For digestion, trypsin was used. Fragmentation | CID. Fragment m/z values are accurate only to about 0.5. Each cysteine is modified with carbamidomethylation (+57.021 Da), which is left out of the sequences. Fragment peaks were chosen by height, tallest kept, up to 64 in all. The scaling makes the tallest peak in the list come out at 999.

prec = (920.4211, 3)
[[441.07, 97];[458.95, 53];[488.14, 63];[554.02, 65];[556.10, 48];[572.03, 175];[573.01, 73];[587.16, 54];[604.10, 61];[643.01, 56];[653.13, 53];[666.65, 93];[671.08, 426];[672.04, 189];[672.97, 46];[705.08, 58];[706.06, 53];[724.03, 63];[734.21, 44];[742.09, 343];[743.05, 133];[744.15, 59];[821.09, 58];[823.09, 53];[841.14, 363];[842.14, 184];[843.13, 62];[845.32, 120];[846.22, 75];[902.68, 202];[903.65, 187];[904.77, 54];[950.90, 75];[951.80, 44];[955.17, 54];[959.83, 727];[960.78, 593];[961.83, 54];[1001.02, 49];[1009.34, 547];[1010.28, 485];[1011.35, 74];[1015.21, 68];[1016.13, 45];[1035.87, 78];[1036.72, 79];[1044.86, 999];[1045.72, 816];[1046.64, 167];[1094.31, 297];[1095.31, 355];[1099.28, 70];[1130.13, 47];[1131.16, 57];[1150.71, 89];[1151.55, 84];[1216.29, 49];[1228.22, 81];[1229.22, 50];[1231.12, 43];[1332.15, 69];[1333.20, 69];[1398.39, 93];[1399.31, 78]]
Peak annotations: y3 = 441.07, y4 = 604.10, y5 = 705.08, y7 = 1015.21, y8 = 1130.13, y10(2+) = 666.65, y13(2+) = 845.32, y14(2+) = 902.68, y15(2+) = 959.83, y16(2+) = 1009.34, y17(2+) = 1044.86, y18(2+) = 1094.31, b4 = 458.95, b5 = 572.03, b6 = 671.08, b7 = 742.09, b8 = 841.14, b9 = 955.17, b5-H2O = 554.02, b6-H2O = 653.13, y19(2+) or b20-H2O(2+) = 1150.71, b5+i = 573.01, b6+i = 672.04, b7+i = 743.05, b8+i = 842.14, y7+i = 1016.13
Possible sequences:
1. DDVELVAVNDPFITTDYM(ox)TYM(ox)FK (confidence 99%)
Formula: C124H183N25O42S2
Mass error: +0.8 ppm
Share of listed intensity explained: 55%
Bond coverage: 13 of 22
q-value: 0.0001
Precursor neutral mass: 2758.241 Da
Order not shown by the fragments: D1-E4, P11-I13, Y17-M18, M21-K23